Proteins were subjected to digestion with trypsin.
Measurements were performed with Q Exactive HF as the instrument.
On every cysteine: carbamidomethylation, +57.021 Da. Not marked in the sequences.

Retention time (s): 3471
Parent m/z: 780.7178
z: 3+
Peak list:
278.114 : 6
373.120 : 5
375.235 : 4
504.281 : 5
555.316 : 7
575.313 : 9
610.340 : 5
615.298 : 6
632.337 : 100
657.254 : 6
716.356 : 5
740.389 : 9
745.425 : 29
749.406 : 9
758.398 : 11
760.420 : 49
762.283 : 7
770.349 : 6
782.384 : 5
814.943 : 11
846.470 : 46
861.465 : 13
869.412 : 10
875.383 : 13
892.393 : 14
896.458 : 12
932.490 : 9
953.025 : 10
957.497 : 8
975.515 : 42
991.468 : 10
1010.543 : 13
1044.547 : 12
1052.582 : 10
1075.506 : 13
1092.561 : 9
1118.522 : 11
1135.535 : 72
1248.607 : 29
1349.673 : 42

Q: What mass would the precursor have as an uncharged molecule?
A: 2339.132 Da [(m/z − 1.00728) × 3].

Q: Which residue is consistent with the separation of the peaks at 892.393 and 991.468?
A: A residue mass of 99.068, that of valine (V), matches the observed gap of 99.075.

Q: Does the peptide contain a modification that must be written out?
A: No.

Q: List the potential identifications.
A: YNVCNQLVTLCETLGAEVTR - 99%

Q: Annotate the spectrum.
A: 278.11 -> b2; 375.24 -> y3; 504.28 -> y4; 575.31 -> y5; 615.30 -> y6-NH3; 632.34 -> y6; 716.36 -> y13-NH3²⁺; 745.43 -> y7; 762.28 -> b6-NH3; 846.47 -> y8; 875.38 -> b7-NH3; 892.39 -> b7; 957.50 -> y9-H2O; 975.52 -> y9; 991.47 -> b8; 1075.51 -> b9-NH3; 1118.52 -> y10-NH3; 1135.54 -> y10; 1248.61 -> y11; 1349.67 -> y12

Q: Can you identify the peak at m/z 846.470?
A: You are looking at y8 at m/z 846.470, which corresponds to the last 8 residues (TLGAEVTR), charge 1+.

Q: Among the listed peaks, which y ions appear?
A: y3, y4, y5, y6, y7, y8, y9, y10, y11 and y12.